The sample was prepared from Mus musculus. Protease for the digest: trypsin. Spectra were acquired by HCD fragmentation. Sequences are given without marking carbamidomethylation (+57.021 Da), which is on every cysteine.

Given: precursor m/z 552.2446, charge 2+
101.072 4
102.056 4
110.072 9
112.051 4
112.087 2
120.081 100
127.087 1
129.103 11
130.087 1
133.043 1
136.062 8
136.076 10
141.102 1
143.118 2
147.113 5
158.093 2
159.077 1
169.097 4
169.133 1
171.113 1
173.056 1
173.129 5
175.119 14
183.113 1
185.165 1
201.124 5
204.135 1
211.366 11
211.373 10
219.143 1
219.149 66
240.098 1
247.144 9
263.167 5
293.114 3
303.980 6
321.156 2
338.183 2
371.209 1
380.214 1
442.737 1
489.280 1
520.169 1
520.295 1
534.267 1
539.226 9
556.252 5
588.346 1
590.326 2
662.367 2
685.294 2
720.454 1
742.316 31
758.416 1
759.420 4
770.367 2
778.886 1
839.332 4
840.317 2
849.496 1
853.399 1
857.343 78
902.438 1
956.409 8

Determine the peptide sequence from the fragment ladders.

Converting the precursor at m/z 552.2446 (2+) to neutral mass gives 1102.475 Da.

y ladder, read from the C-terminal end, beginning with water plus a proton (19.018):
y1 175.119: +156.101 = R
y2 338.183: +163.064 = Y
y ion 556.252: +218.069 = a gap, perhaps A + M(+15.99), or M + S
y ion 685.294: +129.042 = E
y ion 742.316: +57.022 = G
y ion 857.343: +115.027 = D
y ion 956.409: +99.066 = V
Mass difference, last y ion to MH+: 147.07 = F

These steps get as far as FVDGE<gap 218.069>YR, leaving the gaps open.

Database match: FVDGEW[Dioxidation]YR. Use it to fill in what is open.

218.069 = W[Dioxidation] (calculated 218.069)
Its calculated mass is 1102.472 Da, and the precursor gives 1102.475.

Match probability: 0.90
What each peak is: 102.056 = E immonium | 112.087 = R-NH3 immonium | 120.081 = F immonium | 136.076 = Y immonium | 158.093 = y1-NH3 | 173.056 = DG internal | 175.119 = y1 | 219.149 = a2 | 247.144 = b2 | 321.156 = y2-NH3 | 338.183 = y2 | 520.169 = DGEW[Dioxidation] internal | 539.226 = y3-NH3 | 556.252 = y3 | 685.294 = y4 | 742.316 = y5 | 839.332 = y6-H2O | 840.317 = y6-NH3 | 857.343 = y6 | 956.409 = y7